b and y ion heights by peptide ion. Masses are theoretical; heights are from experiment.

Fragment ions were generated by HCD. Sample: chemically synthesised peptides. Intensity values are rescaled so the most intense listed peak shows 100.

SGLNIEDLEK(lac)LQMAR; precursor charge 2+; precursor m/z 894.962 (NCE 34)
145.061 15 b2
175.119 6 y1
258.145 18 b3
372.188 100 b4
485.272 42 b5
1304.651 24 y10
1417.736 2 y11
1531.778 1 y12

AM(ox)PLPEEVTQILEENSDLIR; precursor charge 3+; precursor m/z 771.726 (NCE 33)
175.119 27 y1
219.080 42 b2
288.203 11 y2
316.133 5 b3
359.198 1 y6++
401.287 22 y3
429.217 27 b4
516.314 9 y4
526.269 2 b5
603.346 14 y5
655.312 4 b6
665.354 16 y11++
717.389 32 y6
784.355 24 b7
846.432 50 y7
883.423 16 b8
894.455 16 y15++
942.981 4 y16++
975.474 90 y8
984.471 3 b9
1088.558 100 y9
1112.529 16 b10
1201.642 36 y10
1225.613 5 b11
1329.701 12 y11
1430.749 15 y12
1529.817 3 y13
1658.859 2 y14
1884.955 2 y16

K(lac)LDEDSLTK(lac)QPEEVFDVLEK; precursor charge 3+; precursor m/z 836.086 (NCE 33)
147.113 11 y1
276.155 7 y2
302.171 13 y5++
314.207 15 b2
337.156 2 b5++
389.239 11 y3
429.234 16 b3
488.308 15 y4
558.277 6 b4
602.808 26 y10++
603.335 9 y5
673.304 16 b5
750.403 19 y6
760.336 13 b6
849.472 14 y7
873.420 11 b7
974.468 12 b8
978.514 20 y8
1107.557 12 y9
1204.610 100 y10
1302.642 4 b10
1332.668 6 y11

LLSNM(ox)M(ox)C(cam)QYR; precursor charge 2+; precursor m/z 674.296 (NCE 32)
175.119 100 y1
227.175 98 b2
314.207 11 b3
338.182 45 y2
466.241 19 y3
575.286 2 b5
722.321 2 b6

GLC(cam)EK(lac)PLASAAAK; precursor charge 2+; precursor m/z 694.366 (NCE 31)
147.113 11 y1
171.113 10 b2
218.150 5 y2
289.187 6 y3
331.143 2 b3
360.224 6 y4
364.719 1 y8++
447.256 13 y5
464.777 4 y9++
518.293 12 y6
550.276 1 b10++
631.377 4 y7
665.855 1 y12++
728.430 100 y8
757.355 1 b6
928.546 18 y9
1057.589 13 y10
1170.582 1 b11

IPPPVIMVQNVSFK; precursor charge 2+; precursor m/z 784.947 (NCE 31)
147.113 14 y1
211.144 38 b2
294.181 14 y2
308.197 2 b3
381.213 13 y3
480.282 1 y4
504.318 6 b5
533.292 1 y9++
594.325 8 y5
617.402 1 b6
631.352 16 y11++
679.879 100 y12++
722.383 9 y6
728.405 59 y13++
821.452 8 y7
847.511 1 b8
952.492 17 y8
1065.576 15 y9
1164.645 8 y10
1261.697 31 y11
1358.750 54 y12
1455.803 1 y13

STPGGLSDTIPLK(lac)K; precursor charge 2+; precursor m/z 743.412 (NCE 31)
147.113 47 y1
189.087 14 b2
286.140 12 b3
347.229 29 y2
400.183 5 b5
460.313 6 y3
513.267 3 b6
557.366 98 y4
600.845 11 y11++
649.372 100 y12++
670.450 9 y5
699.896 1 y13++
715.326 1 b8
771.497 15 y6
886.524 8 y7
973.556 44 y8
1086.641 6 y9
1143.662 10 y10
1200.683 23 y11
1297.736 8 y12

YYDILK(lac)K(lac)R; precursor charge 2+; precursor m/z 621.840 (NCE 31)
175.119 34 y1
327.134 21 b2
375.235 21 y2
442.161 41 b3
555.245 5 b4
575.351 44 y3
668.329 2 b5
688.435 64 y4
801.519 33 y5
868.445 1 b6
916.546 100 y6
1079.609 18 y7

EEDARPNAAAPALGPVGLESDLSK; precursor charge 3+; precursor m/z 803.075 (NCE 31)
147.113 18 y1
234.145 11 y2
259.092 2 b2
347.229 4 y3
442.199 2 b8++
462.256 12 y4
477.717 10 b9++
513.236 29 b10++
522.782 32 y10++
549.288 1 y5
551.293 20 y11++
561.762 40 b11++
597.281 11 b12++
607.835 14 y12++
678.330 4 y6
691.880 27 y14++
791.415 15 y7
812.353 2 b7
848.436 62 y8
855.457 30 y18++
947.504 14 y9
954.428 27 b9
1025.465 100 b10
1044.557 45 y10
1101.579 81 y11
1193.555 27 b12
1214.663 21 y12
1285.700 8 y13
1306.639 4 b13
1363.660 20 b14
1382.753 12 y14

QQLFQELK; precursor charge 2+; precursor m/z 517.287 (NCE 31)
147.113 82 y1
257.124 21 b2
260.197 59 y2
332.687 3 y5++
370.208 5 b3
389.239 42 y3
645.336 1 b5
664.366 100 y5
774.378 2 b6
777.451 74 y6
887.462 3 b7
905.509 4 y7

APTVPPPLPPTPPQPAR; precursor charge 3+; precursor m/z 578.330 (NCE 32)
169.097 20 b2
175.119 27 y1
270.145 20 b3
284.664 10 y5++
333.190 100 y6++
343.209 12 y3
369.213 16 b4
432.240 5 y8++
466.266 13 b5
471.267 5 y4
480.767 90 y9++
537.309 3 y10++
563.319 23 b6
568.320 24 y5
634.362 9 y12++
660.372 1 b7
665.373 49 y6
682.888 20 y13++
766.421 13 y7
773.456 36 b8
863.473 65 y8
960.526 22 y9
1068.609 1 b11

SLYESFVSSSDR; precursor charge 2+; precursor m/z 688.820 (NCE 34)
175.119 43 y1
201.123 49 b2
364.187 12 b3
377.178 4 y3
464.210 15 y4
493.229 2 b4
551.242 52 y5
650.310 47 y6
797.379 43 y7
826.398 3 b7
884.411 100 y8
1013.453 60 y9
1176.517 56 y10